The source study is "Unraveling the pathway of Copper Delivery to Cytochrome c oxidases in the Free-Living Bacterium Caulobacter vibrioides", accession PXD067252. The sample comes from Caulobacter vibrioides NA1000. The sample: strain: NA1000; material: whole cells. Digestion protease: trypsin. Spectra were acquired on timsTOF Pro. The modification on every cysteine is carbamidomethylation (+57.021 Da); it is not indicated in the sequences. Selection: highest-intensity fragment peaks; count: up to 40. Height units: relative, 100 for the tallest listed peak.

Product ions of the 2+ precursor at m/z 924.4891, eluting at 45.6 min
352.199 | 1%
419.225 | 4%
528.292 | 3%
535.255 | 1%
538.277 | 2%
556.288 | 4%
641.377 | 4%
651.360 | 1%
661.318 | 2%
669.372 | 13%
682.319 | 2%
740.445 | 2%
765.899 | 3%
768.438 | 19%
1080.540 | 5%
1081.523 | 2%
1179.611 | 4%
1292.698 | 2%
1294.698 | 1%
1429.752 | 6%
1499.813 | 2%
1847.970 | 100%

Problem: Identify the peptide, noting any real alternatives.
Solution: GFITHLVPTSIFDAMAK 0.99

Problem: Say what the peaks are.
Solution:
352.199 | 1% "int. ITH"
419.225 | 4% "b4"
528.292 | 3% "a5"
535.255 | 1% "y5"
538.277 | 2% "b5-H2O"
556.288 | 4% "b5"
641.377 | 4% "a6"
651.360 | 1% "b6-H2O"
661.318 | 2% "int. PTSIFD"
669.372 | 13% "b6"
682.319 | 2% "y6"
740.445 | 2% "a7"
765.899 | 3% "y14++"
768.438 | 19% "b7"
1080.540 | 5% "y10"
1081.523 | 2% "?"
1179.611 | 4% "y11"
1292.698 | 2% "y12"
1294.698 | 1% "?"
1429.752 | 6% "y13"
1499.813 | 2% "b14"
1847.970 | 100% "parent"

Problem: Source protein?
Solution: C4-dicarboxylate transport protein (CCNA_00264, A0A0H3C369), residues 132 to 148.